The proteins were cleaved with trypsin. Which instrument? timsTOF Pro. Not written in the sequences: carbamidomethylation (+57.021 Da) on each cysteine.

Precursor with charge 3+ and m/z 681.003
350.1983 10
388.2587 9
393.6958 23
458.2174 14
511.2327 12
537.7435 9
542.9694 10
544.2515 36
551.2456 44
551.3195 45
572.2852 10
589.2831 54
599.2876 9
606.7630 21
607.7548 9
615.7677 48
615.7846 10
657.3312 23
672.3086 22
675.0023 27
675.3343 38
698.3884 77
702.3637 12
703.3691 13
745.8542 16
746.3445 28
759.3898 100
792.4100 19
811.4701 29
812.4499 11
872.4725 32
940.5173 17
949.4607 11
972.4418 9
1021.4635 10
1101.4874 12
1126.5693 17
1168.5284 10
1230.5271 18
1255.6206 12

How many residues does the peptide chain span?
A total of 16 residues.

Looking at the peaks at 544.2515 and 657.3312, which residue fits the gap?
The observed gap, 113.0797, agrees with the residue mass of leucine or isoleucine (L/I), 113.0841.

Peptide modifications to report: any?
No, there is none to report.

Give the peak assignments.
698.3884 -> y_5, 615.7677 -> b_10++, 551.3195 -> y_4, 551.2456 -> b_9++, 675.3343 -> parent-NH3+++, 544.2515 -> b_4, 811.4701 -> y_6, 675.0023 -> parent-H2O+++, 657.3312 -> b_5, 393.6958 -> b_6++, 672.3086 -> b_11++, 606.7630 -> b_10-H2O++, 1230.5271 -> b_10, 940.5173 -> y_7, 1126.5693 -> y_9, 458.2174 -> b_7++, 1101.4874 -> b_9, 1255.6206 -> y_10, 388.2587 -> y_3, 972.4418 -> b_8

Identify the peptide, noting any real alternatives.
  KDYHLEEGEELFYQLK, 0.99